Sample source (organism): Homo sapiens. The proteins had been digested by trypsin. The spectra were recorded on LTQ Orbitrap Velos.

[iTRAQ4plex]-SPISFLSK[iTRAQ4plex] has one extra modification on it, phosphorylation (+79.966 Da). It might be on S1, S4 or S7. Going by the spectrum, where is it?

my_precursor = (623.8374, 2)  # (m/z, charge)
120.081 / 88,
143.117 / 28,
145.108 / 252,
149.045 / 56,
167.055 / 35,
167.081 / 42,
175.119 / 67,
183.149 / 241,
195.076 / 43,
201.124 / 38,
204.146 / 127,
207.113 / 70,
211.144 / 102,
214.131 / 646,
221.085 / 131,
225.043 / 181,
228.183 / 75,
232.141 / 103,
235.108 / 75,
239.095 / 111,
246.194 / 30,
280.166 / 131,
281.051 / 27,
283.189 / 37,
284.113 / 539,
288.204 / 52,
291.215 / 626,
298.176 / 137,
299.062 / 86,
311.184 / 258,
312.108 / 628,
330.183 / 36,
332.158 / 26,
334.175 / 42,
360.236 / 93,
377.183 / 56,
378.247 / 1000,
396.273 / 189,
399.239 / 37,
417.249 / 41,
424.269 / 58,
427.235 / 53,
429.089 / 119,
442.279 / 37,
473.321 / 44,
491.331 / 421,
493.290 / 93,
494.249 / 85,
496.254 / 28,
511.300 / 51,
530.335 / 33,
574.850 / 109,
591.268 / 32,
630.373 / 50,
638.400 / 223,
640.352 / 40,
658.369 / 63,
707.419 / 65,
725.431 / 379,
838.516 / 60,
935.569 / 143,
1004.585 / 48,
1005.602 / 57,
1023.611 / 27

Localization to S1 is in line with b1 at 312.108, y5 at 725.431 and y7 at 935.569; localization to S4 is not. The observation of b1 at 312.108, y2 at 378.247 and y3 at 491.331 is consistent with S1 and inconsistent with S7. The modification resides on S1; written in full, [iTRAQ4plex]-S[Phospho]PISFLSK[iTRAQ4plex].

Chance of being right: 0.99
Fragment assignments: 120.081 immonium F, 145.108 whole tag, 183.149 int. PI-CO, 201.124 int. IS, 207.113 int. SF-CO, 211.144 int. PI, 235.108 int. SF, 280.166 int. PIS-H2O, 284.113 a1, 291.215 y1, 298.176 int. PIS, 311.184 b2-H3PO4, 312.108 b1, 360.236 y2-H2O, 378.247 y2, 424.269 b3-H3PO4, 473.321 y3-H2O, 491.331 y3, 494.249 a3, 511.300 b4-H3PO4, 574.850 prec-H3PO4 2+, 591.268 b4-H2O, 638.400 y4, 658.369 b5-H3PO4, 707.419 y5-H2O, 725.431 y5, 838.516 y6, 935.569 y7